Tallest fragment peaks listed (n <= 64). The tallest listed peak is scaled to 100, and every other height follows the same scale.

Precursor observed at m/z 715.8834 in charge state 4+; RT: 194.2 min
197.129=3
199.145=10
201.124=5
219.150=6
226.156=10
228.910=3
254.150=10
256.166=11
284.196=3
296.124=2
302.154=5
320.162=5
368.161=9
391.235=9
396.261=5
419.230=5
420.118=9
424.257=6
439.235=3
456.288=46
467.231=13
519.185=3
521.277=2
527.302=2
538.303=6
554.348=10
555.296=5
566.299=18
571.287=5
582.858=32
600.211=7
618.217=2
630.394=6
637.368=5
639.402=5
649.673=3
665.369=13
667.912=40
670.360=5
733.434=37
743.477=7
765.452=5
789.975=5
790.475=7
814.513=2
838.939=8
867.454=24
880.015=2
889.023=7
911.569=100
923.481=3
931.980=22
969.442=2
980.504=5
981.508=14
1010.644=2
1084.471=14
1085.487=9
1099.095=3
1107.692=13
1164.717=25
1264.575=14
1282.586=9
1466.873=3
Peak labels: 911.569: y9, 456.288: y9(2+), 667.912: y14(2+), 733.434: y15(2+), 582.858: y12(2+), 1164.717: y12, 566.299: b5, 1084.471: b10, 1264.575: b12-18, 467.231: int VGYF, 665.369: b6, 1107.692: y11, 256.166: b3, 199.145: b2, 554.348: y11(2+), 254.150: int GPV, 391.235: a4, 420.118: int SGC(cam)D, 1282.586: b12, 368.161: int GYF, 790.475: y16(2+) 13C, 889.023: y18(2+), 743.477: y7, 630.394: y6, 538.303: a5, 302.154: int IMG, 637.368: a6, 789.975: y16(2+), 639.402: y13(2+), 419.230: b4, 320.162: int VGY, 197.129: int PV, 969.442: b9, 880.015: y18-18(2+), 1010.644: y10, 814.513: y8
Leading candidate: VVGYFVSGC(cam)DPTIMGIGPVPAINGALKK
Certainty: almost certain, 99%
Other candidates: none close
Modified residues: carbamidomethylation on C9; Monoisotopic mass: 2859.5027 Da; Precursor error: +0.6 ppm; Explained intensity: 75%; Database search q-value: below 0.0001; Source protein: 3-ketoacyl-CoA thiolase, mitochondrial (Acaa2, Q8BWT1); Species: Mus musculus; Neutral mass: 2859.504 Da

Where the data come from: Taxonomy: Mus musculus. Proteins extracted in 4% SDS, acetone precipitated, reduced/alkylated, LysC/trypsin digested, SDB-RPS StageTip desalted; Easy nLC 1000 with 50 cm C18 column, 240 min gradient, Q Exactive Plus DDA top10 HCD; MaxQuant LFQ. Experimental condition: material: primary hepatocytes; genotype: liver-specific Cluh knockout. The proteins had been digested by trypsin. MS/MS fragmentation: HCD.